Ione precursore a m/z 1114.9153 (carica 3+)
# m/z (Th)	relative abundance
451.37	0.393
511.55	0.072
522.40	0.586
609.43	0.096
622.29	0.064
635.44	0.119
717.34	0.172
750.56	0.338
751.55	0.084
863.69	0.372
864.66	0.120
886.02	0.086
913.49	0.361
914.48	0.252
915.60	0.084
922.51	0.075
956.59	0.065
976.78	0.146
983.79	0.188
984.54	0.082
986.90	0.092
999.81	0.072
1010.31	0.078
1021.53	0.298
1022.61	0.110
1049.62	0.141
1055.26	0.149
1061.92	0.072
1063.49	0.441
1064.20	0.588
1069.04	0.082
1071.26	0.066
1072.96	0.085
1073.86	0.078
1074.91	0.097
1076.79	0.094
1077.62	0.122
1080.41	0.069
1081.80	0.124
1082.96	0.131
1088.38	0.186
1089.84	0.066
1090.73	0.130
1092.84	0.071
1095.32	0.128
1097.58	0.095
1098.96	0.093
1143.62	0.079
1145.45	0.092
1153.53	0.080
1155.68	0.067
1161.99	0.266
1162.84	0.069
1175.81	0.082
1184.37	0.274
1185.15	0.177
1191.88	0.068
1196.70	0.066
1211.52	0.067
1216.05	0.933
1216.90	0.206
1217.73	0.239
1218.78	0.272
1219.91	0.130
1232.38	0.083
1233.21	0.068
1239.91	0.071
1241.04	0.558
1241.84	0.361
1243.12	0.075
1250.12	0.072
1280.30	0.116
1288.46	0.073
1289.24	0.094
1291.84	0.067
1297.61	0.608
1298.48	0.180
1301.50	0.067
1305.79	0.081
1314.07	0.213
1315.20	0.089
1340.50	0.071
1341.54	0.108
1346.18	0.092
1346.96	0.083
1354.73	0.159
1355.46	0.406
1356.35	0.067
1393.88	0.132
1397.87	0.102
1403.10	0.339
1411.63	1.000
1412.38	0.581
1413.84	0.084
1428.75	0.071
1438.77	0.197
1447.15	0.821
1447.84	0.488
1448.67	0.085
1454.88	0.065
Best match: MADHYVPVPGGPNNNNYANVELILDIAK(tmtpro)
Posterior probability: 99%
PTMs: a TMTpro tag on K28; Molecular formula: C143[13C]7H233N37[15N]2O45S; Theoretical neutral mass: 3341.7039 Da; Mass error: +6.0 ppm; Intensity explained: 44%; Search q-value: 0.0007; Protein: Acetyl-CoA carboxylase 1 (ACACA, Q13085); Residues: 171-198; Observed mass: 3341.724 Da
Annotated peaks: 1411.63 b26 2+; 1216.05 y20 2+; 1447.15 b27 2+; 1297.61 b24 2+; 522.40 y2; 1241.04 b23 2+; 451.37 y1; 863.69 y5; 913.49 b8; 750.56 y4; 1184.37 b22 2+; 1218.78 y8; 914.48 b8 13C; 1314.07 y22 2+; 717.34 b6; 1354.73 b25 2+; 976.78 y6; 1219.91 y8 13C; 864.66 y5 13C; 635.44 y3; 751.55 y4 13C; 1061.92 y16 2+; 1089.84 y7; 956.59 b18 2+

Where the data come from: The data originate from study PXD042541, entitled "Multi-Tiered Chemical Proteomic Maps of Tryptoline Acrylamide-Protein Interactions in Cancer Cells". Sample from Homo sapiens. Digest: trypsin. Fragmented using CID. Fragment tolerance: 0.5 m/z.